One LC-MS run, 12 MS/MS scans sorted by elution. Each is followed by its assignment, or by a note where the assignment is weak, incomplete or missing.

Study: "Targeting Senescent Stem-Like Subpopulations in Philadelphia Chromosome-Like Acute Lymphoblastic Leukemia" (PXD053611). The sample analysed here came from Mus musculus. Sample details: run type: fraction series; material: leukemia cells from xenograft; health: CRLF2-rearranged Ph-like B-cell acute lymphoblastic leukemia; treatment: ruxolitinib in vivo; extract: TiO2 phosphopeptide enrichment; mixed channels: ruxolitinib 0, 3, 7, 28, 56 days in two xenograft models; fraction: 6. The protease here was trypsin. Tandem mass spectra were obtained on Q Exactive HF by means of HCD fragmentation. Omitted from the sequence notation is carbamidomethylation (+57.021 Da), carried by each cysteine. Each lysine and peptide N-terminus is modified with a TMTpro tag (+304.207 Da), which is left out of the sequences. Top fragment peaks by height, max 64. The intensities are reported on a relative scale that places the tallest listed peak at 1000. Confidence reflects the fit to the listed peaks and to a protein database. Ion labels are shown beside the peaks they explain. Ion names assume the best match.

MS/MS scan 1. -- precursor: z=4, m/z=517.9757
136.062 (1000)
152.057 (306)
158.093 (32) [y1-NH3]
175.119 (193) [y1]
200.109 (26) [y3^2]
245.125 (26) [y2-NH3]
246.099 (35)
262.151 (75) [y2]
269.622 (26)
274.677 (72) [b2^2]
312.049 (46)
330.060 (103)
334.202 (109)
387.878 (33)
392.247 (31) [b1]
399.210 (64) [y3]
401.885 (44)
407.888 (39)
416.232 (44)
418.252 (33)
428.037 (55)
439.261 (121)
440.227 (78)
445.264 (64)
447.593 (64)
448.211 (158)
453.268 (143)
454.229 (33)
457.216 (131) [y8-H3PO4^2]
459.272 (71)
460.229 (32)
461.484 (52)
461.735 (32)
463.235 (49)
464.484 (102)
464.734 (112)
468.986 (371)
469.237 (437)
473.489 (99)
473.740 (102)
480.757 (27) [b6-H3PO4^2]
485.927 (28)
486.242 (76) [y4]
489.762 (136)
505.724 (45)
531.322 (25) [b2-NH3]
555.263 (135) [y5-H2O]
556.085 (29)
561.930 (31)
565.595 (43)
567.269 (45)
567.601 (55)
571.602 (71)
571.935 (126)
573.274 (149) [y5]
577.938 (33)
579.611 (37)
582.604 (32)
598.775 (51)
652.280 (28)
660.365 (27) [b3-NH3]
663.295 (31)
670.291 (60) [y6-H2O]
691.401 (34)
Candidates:
- SRES[+79.9663]VDS[+79.9663]RDSSHSR - 55%
- SRES[+79.9663]VDSRDS[+79.9663]SHSR - 30%
- SRESVDS[+79.9663]RDS[+79.9663]SHSR - 5%
The site of the modification is ambiguous.
Source protein: Thyroid hormone receptor-associated protein 3 (Thrap3, Q569Z6)

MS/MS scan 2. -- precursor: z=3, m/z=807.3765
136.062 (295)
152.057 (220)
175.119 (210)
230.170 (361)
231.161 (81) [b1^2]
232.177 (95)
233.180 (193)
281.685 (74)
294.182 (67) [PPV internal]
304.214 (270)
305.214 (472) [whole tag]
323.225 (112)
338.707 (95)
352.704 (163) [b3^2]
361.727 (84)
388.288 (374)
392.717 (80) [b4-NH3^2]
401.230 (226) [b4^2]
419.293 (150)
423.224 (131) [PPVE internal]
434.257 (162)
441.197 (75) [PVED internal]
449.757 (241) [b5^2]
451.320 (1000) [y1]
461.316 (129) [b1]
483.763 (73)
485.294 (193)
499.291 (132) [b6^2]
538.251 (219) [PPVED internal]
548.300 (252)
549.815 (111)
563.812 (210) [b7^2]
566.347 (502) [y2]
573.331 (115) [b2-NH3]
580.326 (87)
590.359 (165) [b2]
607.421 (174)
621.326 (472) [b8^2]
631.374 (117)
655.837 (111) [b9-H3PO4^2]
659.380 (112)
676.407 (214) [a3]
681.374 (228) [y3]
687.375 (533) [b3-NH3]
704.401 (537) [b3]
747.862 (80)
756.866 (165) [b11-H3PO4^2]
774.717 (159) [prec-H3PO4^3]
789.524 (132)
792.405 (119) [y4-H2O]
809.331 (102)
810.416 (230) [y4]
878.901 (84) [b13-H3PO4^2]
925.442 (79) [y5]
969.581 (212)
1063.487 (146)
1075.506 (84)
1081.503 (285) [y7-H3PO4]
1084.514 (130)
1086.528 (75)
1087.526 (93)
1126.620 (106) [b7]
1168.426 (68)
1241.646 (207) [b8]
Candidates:
- RENPPVEDS[+79.9663]SDEDDK - 80%
- RENPPVEDSS[+79.9663]DEDDK - 20%
The site of the modification is ambiguous.
Source protein: Dolichyl-diphosphooligosaccharide--protein glycosyltransferase subunit STT3B (Stt3b, Q3TDQ1)

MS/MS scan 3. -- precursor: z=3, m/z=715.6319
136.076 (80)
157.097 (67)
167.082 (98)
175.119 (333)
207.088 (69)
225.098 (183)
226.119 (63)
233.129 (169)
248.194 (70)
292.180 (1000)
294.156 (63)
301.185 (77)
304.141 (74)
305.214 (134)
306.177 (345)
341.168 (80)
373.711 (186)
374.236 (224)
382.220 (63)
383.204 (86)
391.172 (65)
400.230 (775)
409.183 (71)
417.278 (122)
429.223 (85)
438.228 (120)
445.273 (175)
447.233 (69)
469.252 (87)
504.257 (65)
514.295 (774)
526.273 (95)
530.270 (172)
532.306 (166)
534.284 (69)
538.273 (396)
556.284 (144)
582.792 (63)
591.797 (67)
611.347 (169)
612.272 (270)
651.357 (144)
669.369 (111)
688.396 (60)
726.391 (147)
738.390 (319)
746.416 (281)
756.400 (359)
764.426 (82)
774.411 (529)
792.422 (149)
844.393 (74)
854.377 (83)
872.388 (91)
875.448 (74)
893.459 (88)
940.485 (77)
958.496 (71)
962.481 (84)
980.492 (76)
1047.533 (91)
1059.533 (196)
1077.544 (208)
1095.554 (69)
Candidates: no peptide assigned

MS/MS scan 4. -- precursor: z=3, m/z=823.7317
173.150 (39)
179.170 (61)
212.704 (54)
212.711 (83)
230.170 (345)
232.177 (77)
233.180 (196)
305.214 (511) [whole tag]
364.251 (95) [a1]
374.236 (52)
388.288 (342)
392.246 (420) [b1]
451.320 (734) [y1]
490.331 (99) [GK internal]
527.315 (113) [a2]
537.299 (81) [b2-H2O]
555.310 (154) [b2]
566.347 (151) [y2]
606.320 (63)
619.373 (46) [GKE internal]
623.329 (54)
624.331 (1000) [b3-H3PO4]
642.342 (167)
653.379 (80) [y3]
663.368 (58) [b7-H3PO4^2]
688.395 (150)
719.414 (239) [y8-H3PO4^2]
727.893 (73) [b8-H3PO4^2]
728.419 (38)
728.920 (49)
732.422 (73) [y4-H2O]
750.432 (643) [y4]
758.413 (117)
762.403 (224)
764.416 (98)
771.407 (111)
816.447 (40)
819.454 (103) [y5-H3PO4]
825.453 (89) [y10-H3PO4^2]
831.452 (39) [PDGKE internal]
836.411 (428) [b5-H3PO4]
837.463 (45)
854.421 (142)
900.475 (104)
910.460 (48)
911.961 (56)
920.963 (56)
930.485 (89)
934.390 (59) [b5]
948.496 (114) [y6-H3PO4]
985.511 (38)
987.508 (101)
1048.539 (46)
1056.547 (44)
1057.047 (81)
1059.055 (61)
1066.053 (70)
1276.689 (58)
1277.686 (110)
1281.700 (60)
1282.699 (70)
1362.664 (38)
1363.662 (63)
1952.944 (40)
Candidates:
- SYS[+79.9663]PDGKES[+79.9663]PSDK - 99%
Modified residues: phosphorylation on S3 and phosphorylation on S9 | Theoretical neutral mass: 2468.1695 Da | Bond coverage: 7 of 12

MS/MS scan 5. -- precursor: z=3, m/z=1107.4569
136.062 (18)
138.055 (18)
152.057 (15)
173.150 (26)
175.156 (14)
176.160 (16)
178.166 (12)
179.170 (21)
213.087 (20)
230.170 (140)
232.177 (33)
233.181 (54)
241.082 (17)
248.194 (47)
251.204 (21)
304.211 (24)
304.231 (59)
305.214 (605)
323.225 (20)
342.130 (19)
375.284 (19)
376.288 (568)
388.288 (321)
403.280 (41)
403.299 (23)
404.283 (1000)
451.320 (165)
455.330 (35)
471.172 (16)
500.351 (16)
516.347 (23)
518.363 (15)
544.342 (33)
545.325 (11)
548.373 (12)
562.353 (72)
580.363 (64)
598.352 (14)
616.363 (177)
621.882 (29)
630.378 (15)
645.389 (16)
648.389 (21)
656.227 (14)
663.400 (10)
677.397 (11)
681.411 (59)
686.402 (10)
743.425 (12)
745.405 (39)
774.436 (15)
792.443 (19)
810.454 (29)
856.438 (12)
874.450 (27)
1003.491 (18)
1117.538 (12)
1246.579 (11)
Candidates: none found

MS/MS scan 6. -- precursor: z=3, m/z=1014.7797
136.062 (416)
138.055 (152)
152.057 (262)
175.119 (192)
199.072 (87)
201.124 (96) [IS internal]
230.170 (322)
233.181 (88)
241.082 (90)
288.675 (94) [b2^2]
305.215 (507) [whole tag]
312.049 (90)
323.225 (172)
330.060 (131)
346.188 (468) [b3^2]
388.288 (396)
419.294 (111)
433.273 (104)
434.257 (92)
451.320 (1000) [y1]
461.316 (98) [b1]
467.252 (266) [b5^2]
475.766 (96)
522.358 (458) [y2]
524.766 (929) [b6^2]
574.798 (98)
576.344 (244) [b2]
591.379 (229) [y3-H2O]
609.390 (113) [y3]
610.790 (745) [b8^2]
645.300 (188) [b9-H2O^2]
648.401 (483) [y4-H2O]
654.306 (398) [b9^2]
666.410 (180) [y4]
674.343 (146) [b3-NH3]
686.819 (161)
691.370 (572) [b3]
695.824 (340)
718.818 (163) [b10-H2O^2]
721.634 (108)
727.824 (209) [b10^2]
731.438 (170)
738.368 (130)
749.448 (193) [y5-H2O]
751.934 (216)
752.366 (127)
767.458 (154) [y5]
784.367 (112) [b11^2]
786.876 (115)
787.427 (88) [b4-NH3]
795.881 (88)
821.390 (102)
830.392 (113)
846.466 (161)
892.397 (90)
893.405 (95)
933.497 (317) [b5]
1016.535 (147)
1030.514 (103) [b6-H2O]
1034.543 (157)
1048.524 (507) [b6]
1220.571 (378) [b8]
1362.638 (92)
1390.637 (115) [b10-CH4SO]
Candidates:
- RDDIEDGDSM[+15.9949]ISS[+79.9663]ATS[+79.9663]DTGSAK - 20%
- RDDIEDGDSM[+15.9949]ISSAT[+79.9663]S[+79.9663]DTGSAK - 20%
- RDDIEDGDSM[+15.9949]ISS[+79.9663]AT[+79.9663]SDTGSAK - 15%
- RDDIEDGDSM[+15.9949]IS[+79.9663]SATS[+79.9663]DTGSAK - 10%
The site of the modification is ambiguous.

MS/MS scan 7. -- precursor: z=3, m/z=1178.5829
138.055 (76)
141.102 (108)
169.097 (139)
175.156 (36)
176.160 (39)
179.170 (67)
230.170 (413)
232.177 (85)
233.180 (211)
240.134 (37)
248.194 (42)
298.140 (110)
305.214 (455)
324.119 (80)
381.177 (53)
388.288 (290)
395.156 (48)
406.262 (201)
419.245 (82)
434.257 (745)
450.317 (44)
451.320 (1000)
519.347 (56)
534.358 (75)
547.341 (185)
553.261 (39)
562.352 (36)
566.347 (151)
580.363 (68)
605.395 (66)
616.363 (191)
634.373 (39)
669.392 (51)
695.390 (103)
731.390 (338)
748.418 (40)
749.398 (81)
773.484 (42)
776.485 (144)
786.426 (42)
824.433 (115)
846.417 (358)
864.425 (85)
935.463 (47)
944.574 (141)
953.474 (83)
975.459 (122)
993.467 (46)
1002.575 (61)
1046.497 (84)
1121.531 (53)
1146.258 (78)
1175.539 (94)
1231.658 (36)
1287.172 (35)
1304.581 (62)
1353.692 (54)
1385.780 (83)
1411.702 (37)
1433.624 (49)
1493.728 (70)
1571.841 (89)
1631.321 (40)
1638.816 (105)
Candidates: no peptide assigned

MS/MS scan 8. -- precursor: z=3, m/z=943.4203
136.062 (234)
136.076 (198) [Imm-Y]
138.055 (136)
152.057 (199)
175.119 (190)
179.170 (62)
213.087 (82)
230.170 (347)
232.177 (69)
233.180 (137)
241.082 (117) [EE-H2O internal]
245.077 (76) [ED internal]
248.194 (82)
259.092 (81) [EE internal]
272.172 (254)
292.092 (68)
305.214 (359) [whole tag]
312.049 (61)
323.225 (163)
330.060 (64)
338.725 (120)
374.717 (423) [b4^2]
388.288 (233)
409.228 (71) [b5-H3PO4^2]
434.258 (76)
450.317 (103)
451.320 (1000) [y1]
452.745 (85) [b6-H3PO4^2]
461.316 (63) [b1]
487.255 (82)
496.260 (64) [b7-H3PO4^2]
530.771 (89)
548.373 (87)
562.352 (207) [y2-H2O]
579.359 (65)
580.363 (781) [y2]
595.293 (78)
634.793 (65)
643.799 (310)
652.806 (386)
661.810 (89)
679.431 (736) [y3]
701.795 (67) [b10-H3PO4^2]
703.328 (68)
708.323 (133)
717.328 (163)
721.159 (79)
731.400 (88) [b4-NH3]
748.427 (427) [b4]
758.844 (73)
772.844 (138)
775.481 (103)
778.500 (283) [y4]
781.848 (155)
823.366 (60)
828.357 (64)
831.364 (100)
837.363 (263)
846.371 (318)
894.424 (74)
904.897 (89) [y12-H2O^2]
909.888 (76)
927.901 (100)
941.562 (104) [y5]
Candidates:
- RTADS[+79.9663]SSS[+79.9663]EDEEEYVVEK - 60%
- RTADSS[+79.9663]SS[+79.9663]EDEEEYVVEK - 15%
- RTADS[+79.9663]SS[+79.9663]SEDEEEYVVEK - 10%
The site of the modification is ambiguous.
Source protein: Chromobox protein homolog 5 (Cbx5, Q61686)

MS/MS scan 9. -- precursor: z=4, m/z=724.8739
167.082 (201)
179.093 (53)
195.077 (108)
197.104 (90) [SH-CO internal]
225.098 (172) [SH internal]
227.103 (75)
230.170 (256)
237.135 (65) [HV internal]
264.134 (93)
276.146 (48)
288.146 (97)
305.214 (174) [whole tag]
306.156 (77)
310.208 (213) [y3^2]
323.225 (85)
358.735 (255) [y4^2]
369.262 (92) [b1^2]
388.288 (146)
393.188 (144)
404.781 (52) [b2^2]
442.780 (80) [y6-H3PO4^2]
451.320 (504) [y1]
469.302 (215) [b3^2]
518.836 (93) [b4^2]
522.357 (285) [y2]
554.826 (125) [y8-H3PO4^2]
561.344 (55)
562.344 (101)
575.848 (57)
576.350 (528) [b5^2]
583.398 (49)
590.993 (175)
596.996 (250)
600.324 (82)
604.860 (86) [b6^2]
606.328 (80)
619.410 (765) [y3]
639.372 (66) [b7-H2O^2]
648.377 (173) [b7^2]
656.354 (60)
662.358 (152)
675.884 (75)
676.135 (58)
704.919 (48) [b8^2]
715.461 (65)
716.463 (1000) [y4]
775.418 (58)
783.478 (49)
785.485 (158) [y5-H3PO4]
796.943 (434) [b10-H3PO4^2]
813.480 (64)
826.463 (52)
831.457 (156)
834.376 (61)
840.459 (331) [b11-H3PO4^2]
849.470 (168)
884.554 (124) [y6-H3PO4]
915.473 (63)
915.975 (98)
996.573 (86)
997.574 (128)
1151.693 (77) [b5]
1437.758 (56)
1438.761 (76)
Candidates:
- KAEVDGSLS[+79.9663]DSHVS[+79.9663]PPAK - 90%
- KAEVDGS[+79.9663]LSDSHVS[+79.9663]PPAK - 5%
The site of the modification is ambiguous.
Modified residues: phosphorylation on S9 and phosphorylation on S14 | Theoretical neutral mass: 2895.4602 Da | Bond coverage: 12 of 17 | Source protein: ATPase family, AAA domain containing 2B (Atad2b, E9Q166)

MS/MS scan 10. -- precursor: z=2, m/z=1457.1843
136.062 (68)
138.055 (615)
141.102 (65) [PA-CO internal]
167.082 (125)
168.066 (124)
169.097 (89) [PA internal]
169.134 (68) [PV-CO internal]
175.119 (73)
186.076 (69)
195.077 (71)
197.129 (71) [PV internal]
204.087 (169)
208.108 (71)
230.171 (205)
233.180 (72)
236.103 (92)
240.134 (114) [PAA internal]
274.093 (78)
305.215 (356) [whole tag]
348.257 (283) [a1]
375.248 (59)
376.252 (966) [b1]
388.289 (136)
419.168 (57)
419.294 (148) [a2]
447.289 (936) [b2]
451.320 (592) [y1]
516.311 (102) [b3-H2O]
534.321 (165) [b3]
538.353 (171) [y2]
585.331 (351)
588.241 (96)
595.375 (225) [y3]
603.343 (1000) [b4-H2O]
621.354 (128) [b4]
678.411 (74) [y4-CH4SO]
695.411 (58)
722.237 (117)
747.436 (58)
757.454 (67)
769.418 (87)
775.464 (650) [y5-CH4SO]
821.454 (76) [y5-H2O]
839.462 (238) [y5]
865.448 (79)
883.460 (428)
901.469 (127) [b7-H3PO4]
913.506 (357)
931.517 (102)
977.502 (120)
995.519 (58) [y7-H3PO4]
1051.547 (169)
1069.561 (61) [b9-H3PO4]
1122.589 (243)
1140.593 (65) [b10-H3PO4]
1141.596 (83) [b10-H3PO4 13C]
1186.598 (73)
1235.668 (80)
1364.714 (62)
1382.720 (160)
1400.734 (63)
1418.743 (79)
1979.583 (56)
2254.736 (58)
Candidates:
- AASSPS[+79.9663]NPAALPVASDSS[+79.9663]PM[+15.9949]GSK - 75%
- AASSPS[+79.9663]NPAALPVASDS[+79.9663]SPM[+15.9949]GSK - 15%
The site of the modification is ambiguous.
Source protein: Retinoic acid-induced protein 1 (Rai1, Q61818)

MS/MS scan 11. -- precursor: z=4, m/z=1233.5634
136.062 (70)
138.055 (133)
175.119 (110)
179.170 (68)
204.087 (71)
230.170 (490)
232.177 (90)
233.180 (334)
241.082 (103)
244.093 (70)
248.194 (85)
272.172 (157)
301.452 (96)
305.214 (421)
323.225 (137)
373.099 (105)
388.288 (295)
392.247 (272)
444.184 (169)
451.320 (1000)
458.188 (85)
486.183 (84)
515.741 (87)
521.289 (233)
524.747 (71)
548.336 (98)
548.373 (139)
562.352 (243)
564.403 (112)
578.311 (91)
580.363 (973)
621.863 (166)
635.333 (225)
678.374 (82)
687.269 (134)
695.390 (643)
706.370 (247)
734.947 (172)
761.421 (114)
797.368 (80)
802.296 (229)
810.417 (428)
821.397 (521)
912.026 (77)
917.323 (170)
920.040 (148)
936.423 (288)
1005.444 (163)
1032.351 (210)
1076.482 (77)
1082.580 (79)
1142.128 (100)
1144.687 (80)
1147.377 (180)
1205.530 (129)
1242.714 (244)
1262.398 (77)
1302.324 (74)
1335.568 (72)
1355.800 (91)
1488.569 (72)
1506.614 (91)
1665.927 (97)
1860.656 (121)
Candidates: unidentified

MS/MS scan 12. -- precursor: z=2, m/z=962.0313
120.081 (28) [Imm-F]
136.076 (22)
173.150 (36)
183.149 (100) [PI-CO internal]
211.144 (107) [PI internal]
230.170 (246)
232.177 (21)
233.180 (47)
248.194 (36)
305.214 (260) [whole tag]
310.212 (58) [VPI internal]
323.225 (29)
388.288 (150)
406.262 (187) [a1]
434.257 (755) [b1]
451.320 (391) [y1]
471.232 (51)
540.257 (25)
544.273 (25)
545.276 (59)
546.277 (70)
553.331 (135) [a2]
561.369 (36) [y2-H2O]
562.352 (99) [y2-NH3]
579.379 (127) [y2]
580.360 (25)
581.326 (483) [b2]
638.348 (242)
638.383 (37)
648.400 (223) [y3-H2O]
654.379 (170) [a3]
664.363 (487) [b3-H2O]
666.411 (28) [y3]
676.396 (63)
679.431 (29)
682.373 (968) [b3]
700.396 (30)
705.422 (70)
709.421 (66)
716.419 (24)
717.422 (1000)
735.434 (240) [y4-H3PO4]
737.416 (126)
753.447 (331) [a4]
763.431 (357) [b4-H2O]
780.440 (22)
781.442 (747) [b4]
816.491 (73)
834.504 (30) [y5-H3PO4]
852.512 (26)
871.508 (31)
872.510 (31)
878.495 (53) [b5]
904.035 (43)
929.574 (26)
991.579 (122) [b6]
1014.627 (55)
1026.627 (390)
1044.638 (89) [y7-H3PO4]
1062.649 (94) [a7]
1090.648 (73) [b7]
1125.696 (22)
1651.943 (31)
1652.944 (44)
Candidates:
- EFTVPIVS[+79.9663]SQK - 75%
- EFTVPIVSS[+79.9663]QK - 25%
The site of the modification is ambiguous.
Source protein: Hemogen (Hemgn, Q9ERZ0)